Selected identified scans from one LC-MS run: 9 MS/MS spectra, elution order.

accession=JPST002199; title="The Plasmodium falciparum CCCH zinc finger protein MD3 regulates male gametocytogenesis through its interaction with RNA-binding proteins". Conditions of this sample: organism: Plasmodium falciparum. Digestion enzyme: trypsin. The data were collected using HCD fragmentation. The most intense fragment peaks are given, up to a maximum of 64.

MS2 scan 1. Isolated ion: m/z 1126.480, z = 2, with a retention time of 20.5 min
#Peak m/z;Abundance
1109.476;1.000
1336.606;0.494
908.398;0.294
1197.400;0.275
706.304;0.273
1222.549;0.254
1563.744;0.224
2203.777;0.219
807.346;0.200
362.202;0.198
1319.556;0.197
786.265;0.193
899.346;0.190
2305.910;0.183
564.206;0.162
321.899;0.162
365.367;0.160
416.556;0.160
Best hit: EDDNNTNLNISNTTNDDNTK
Posterior probability: 0.90
Modifications: none; Matched intensity: 73%; Backbone bonds with an ion: 8 of 19; Neutral mass: 2250.945 Da; Residues whose order the peaks leave open: E1-T6, N7-L8, S11-N12, N15-D17, N18-K20
Fragment annotation: 362.20 y3 | 706.30 y6 | 786.27 b7-NH3 | 807.35 y7 | 899.35 b8-NH3 | 908.40 y8 | 1109.48 y10 | 1222.55 y11 | 1319.56 y12-NH3 | 1336.61 y12 | 1563.74 y14

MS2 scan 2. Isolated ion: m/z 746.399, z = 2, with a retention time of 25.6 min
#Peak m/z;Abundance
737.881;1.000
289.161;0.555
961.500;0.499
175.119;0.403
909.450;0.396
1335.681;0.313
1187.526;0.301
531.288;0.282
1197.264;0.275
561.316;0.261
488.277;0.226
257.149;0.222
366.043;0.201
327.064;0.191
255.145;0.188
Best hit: RLQYITGEIENR
Posterior probability: 0.90
Modifications: none; Matched intensity: 62%; Backbone bonds with an ion: 5 of 11; Neutral mass: 1490.783 Da; Residues whose order the peaks leave open: L2-Y4, I5-E8, I9-E10
Fragment annotation: 175.12 y1 | 289.16 y2 | 531.29 y4 | 561.32 b4 | 737.88 p-NH3++ | 961.50 b8 | 1335.68 y11

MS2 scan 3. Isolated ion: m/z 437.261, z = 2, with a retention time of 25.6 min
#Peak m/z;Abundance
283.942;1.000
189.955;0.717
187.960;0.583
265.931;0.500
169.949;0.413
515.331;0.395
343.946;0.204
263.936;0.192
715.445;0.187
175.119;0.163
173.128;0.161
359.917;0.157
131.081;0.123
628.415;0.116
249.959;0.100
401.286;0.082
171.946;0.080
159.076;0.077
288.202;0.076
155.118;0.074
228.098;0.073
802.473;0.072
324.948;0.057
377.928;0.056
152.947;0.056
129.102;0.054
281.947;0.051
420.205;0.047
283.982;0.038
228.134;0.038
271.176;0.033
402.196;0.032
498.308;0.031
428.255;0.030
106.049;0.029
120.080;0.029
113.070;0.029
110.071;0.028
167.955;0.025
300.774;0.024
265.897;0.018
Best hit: ASSINIIR
Posterior probability: 0.99
Modifications: none; Matched intensity: 23%; Backbone bonds with an ion: 7 of 7; Neutral mass: 872.507 Da; Residues whose order the peaks leave open: none
Fragment annotation: 131.08 a2 | 159.08 b2 | 175.12 y1 | 228.10 b3-H2O | 271.18 y2-NH3 | 288.20 y2 | 401.29 y3 | 402.20 SSIN internal | 428.26 p-H2O++ | 515.33 y4 | 628.42 y5 | 715.45 y6 | 802.47 y7

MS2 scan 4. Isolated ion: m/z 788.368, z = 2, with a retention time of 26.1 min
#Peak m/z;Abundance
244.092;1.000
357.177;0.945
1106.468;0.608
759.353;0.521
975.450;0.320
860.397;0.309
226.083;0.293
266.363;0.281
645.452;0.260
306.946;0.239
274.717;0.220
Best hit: NELIMDTPTEGNNK
Posterior probability: 0.90
Modifications: none; Matched intensity: 80%; Backbone bonds with an ion: 6 of 13; Neutral mass: 1574.721 Da; Residues whose order the peaks leave open: N1-E2, P8-K14
Fragment annotation: 226.08 b2-H2O | 244.09 b2 | 357.18 b3 | 759.35 y7 | 860.40 y8 | 975.45 y9 | 1106.47 y10

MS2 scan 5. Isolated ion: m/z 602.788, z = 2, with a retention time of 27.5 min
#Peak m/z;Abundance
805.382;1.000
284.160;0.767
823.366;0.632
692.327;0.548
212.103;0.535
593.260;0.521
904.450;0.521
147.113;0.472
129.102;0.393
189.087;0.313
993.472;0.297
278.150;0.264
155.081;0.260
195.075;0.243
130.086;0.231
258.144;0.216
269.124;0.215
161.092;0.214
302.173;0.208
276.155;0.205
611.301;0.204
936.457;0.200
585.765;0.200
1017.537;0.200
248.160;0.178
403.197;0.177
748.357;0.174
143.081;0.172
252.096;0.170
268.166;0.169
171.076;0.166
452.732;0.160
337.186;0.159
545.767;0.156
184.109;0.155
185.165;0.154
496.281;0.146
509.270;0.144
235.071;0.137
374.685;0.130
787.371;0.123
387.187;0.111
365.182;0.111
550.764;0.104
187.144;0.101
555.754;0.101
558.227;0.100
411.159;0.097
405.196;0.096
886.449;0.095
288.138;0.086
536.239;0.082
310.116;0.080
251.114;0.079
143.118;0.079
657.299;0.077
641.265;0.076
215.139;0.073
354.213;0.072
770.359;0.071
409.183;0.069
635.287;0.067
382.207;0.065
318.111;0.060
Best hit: NPGIMVGMEEK
Posterior probability: 0.99
Modifications: none; Matched intensity: 45%; Backbone bonds with an ion: 10 of 10; Neutral mass: 1203.561 Da; Residues whose order the peaks leave open: none
Fragment annotation: 129.10 y1-H2O | 130.09 y1-NH3 | 147.11 y1 | 184.11 a2 | 195.08 b2-NH3 | 212.10 b2 | 251.11 b3-H2O | 252.10 b3-NH3 | 258.14 y2-H2O | 268.17 PGI internal | 269.12 b3 | 276.16 y2 | 288.14 MVG internal | 318.11 GME internal | 354.21 a4 | 365.18 b4-NH3 | 382.21 b4 | 387.19 y3-H2O | 405.20 y3 | 536.24 y4 | 545.77 y10++ | 593.26 y5 | 692.33 y6 | 823.37 y7 | 936.46 y8 | 993.47 y9
Likely also present: STLVGHDTFTK [z=2] - 189.09 b2 | 248.16 y2 | 611.30 y5 | 748.36 y6 | 805.38 y7 | 904.45 y8 | 1017.54 y9

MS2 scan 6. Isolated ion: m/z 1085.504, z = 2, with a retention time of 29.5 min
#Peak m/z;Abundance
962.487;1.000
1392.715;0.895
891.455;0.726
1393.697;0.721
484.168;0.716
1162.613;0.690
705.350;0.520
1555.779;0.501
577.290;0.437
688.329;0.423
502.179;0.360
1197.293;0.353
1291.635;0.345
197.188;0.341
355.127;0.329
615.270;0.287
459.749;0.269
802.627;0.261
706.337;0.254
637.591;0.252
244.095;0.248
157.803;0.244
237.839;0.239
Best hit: EEQDLYTESIASVQSNTQK
Posterior probability: 0.90
Modifications: none; Matched intensity: 69%; Backbone bonds with an ion: 9 of 18; Neutral mass: 2168.993 Da; Residues whose order the peaks leave open: E1-D4, S9-I10, S12-V13, S15-K19
Fragment annotation: 244.10 QD internal | 484.17 b4-H2O | 502.18 b4 | 577.29 y5 | 615.27 b5 | 688.33 y6-NH3 | 705.35 y6 | 891.46 y8 | 962.49 y9 | 1162.61 y11 | 1291.64 y12 | 1392.72 y13 | 1555.78 y14

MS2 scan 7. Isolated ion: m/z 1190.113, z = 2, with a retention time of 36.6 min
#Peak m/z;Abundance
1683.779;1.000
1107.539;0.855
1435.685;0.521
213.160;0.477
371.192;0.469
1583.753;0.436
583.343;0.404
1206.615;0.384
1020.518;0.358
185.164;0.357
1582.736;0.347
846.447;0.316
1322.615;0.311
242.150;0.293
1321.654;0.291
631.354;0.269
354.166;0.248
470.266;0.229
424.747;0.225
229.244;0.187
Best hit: IVIQEITFNDVSSSSQNTLQR
Posterior probability: 0.99
Modifications: none; Matched intensity: 82%; Backbone bonds with an ion: 11 of 20; Neutral mass: 2378.211 Da; Residues whose order the peaks leave open: I1-V2, I3-E5, S15-Q16, N17-R21
Fragment annotation: 185.16 a2 | 213.16 b2 | 242.15 IQ internal | 371.19 IQE internal | 470.27 VIQE internal | 583.34 b5 | 631.35 y5 | 846.45 y7 | 1020.52 y9 | 1107.54 y10 | 1206.62 y11 | 1321.65 y12 | 1435.69 y13 | 1582.74 y14 | 1683.78 y15

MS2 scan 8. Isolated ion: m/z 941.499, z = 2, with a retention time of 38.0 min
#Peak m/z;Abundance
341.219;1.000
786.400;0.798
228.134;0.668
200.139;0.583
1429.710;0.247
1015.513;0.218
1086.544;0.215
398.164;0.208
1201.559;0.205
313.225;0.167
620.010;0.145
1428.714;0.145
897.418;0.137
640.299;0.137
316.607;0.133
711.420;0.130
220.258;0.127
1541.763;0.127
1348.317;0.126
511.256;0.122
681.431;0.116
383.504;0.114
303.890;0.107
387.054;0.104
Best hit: NLLINLDATQPANDLEK
Posterior probability: 0.90
Modifications: none; Matched intensity: 76%; Backbone bonds with an ion: 7 of 16; Neutral mass: 1880.983 Da; Residues whose order the peaks leave open: N1-L2, N5-L6, T9-Q10, P11-K17
Fragment annotation: 200.14 a2 | 228.13 b2 | 313.23 a3 | 341.22 b3 | 640.30 PANDLE internal | 681.43 b6 | 786.40 y7 | 1015.51 y9 | 1086.54 y10 | 1201.56 y11 | 1428.71 y13 | 1429.71 y13 iso1 | 1541.76 y14

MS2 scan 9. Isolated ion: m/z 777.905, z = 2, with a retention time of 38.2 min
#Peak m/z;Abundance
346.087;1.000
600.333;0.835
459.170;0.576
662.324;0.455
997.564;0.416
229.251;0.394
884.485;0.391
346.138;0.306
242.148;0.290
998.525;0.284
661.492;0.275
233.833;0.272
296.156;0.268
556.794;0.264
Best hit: DDDLVIGNIPELNK
Posterior probability: 0.90
Modifications: none; Matched intensity: 53%; Backbone bonds with an ion: 5 of 13; Neutral mass: 1553.795 Da; Residues whose order the peaks leave open: G7-I9, P10-K14
Fragment annotation: 346.09 b3 | 459.17 b4 | 600.33 y5 | 884.49 y8 | 997.56 y9